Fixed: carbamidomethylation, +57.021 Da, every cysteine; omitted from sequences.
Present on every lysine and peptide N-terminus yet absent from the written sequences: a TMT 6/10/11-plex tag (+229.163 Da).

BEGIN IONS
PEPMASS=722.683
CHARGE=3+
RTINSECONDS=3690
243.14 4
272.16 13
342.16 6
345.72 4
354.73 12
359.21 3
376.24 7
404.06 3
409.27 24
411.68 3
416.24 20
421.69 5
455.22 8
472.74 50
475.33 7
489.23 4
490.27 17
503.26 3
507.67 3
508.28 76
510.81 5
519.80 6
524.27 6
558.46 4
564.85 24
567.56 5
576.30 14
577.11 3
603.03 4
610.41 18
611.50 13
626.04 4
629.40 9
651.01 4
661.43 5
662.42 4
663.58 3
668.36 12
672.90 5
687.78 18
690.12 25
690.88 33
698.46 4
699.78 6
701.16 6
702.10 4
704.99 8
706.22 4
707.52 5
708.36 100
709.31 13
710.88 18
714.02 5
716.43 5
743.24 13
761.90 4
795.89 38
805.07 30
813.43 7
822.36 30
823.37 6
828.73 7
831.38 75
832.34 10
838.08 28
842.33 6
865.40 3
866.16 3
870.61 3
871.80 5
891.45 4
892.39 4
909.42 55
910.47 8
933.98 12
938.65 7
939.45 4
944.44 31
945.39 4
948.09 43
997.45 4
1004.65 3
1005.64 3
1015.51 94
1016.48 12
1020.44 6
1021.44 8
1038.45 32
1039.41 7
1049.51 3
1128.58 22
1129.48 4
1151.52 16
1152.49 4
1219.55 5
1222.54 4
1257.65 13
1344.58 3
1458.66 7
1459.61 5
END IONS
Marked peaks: 272.16 -> y2; 354.73 -> y6²⁺; 359.21 -> b1; 409.27 -> y3; 411.68 -> y7²⁺; 416.24 -> b5²⁺; 455.22 -> y8²⁺; 472.74 -> b6²⁺; 490.27 -> b2; 508.28 -> b7²⁺; 519.80 -> y9²⁺; 524.27 -> y4; 564.85 -> b8²⁺; 576.30 -> y10²⁺; 629.40 -> b9²⁺; 668.36 -> y12²⁺; 672.90 -> b10²⁺; 708.36 -> y6; 709.31 -> y6 13C; 716.43 -> b4; 822.36 -> y7; 823.37 -> y7 13C; 831.38 -> b5; 832.34 -> b5 13C; 891.45 -> y8-H2O; 892.39 -> y8-NH3; 909.42 -> y8; 910.47 -> y8 13C; 944.44 -> b6; 945.39 -> b6 13C; 948.09 -> b15²⁺; 997.45 -> b7-H2O; 1015.51 -> b7; 1016.48 -> b7 13C; 1020.44 -> y9-H2O; 1021.44 -> y9-NH3; 1038.45 -> y9; 1039.41 -> y9 13C; 1128.58 -> b8; 1129.48 -> b8 13C; 1151.52 -> y10; 1152.49 -> y10 13C; 1222.54 -> y11; 1257.65 -> b9; 1344.58 -> b10; 1458.66 -> b11; 1459.61 -> b11 13C
Candidate: EMPEDLALESNPSDHPR
Confidence: 0.99
Modified residues: only the fixed ones | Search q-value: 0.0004 | Species: Homo sapiens | Precursor neutral mass: 2165.027 Da | Residues whose order the peaks leave open: P3-E4, P12-S13, P16-R17

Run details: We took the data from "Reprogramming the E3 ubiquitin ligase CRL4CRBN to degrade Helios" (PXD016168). Taxonomy: Homo sapiens. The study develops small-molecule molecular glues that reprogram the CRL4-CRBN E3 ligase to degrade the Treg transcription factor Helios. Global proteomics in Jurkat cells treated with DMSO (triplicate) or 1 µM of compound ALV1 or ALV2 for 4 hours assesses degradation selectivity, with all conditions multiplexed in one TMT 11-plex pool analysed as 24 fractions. Conditions of this sample: run type: fraction series; strain: Jurkat; material: cells; health: T-cell acute lymphoblastic leukemia cell line; time: 4 hours; tmt channels: vehicle (DMSO) x3, ALV1 1 µM, ALV2 1 µM; fraction: 2. Digest: trypsin. The spectra come from Orbitrap Fusion Lumos, and fragmentation was by CID. Low-resolution MS/MS; allow 0.5 m/z on fragment masses.